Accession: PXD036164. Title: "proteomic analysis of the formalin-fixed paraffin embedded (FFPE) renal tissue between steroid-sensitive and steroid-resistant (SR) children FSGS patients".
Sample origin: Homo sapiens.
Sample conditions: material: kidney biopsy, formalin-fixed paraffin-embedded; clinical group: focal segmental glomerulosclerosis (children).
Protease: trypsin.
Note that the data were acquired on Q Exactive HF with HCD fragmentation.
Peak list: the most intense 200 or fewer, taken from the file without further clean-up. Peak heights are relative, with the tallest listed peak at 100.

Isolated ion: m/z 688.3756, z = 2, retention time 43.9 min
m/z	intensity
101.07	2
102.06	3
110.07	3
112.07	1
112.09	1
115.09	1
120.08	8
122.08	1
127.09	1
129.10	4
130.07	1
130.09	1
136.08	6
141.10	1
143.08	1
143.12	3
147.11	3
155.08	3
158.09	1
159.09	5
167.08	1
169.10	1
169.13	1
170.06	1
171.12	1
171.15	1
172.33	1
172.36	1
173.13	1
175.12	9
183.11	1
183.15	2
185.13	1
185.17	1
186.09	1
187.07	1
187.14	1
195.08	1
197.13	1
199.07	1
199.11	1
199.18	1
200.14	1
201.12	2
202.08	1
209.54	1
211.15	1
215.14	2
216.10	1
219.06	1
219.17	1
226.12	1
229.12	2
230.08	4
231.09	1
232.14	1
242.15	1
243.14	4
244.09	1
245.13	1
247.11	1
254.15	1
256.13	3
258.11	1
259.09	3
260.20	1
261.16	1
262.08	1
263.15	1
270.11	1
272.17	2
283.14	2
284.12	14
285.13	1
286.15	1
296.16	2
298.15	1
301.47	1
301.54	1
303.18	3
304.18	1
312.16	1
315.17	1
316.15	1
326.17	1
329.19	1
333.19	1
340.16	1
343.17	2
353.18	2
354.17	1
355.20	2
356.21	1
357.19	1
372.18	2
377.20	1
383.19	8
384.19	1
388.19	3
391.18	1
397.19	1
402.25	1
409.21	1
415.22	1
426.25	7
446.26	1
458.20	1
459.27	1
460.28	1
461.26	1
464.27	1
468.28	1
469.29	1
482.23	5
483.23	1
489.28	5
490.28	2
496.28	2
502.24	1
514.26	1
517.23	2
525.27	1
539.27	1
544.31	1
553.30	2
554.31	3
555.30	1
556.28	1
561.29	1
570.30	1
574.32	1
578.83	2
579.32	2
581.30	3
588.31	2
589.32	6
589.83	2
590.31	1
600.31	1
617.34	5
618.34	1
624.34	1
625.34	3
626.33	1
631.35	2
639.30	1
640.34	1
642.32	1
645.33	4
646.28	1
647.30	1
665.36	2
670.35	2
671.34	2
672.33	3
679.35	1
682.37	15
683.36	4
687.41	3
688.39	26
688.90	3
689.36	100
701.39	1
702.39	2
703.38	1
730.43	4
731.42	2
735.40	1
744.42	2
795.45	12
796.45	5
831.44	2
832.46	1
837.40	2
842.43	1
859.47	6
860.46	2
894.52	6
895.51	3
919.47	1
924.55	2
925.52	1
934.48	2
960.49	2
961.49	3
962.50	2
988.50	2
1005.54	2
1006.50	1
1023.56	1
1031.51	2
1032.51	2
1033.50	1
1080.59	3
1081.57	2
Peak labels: 101.07 = Imm-Q; 102.06 = Imm-E; 158.09 = y1-NH3; 171.12 = a2; 175.12 = y1; 199.11 = b2; 242.15 = int. LGA; 272.17 = y2; 283.14 = int. QPG; 284.12 = int. PGE; 285.13 = int. PGE+i; 296.16 = b3; 312.16 = y3-NH3; 329.19 = y3; 353.18 = b4; 383.19 = int. PGEV; 384.19 = int. PGEV+i; 426.25 = y4; 482.23 = b5; 483.23 = b5+i; 496.28 = int. PGEVL; 553.30 = a6; 554.31 = y5; 581.30 = b6; 589.32 = y12²⁺; 589.83 = y12²⁺+i; 625.34 = y6; 679.35 = p-H2O²⁺; 682.37 = y7; 795.45 = y8; 894.52 = y9; 1005.54 = y10-H2O; 1023.56 = y10; 1080.59 = y11
Interpretation: (+27.99)-GLPGEVLGAQPGPR - 90%
Modifications: formylation on the N-terminus
Theoretical neutral mass: 1374.7256 Da
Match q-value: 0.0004
Protein: Collagen alpha-2(IV) chain (COL4A2, P08572)
Residues: 771-784
Taxon: Homo sapiens
Precursor neutral mass: 1374.737 Da
Order not shown by the fragments: G1-L2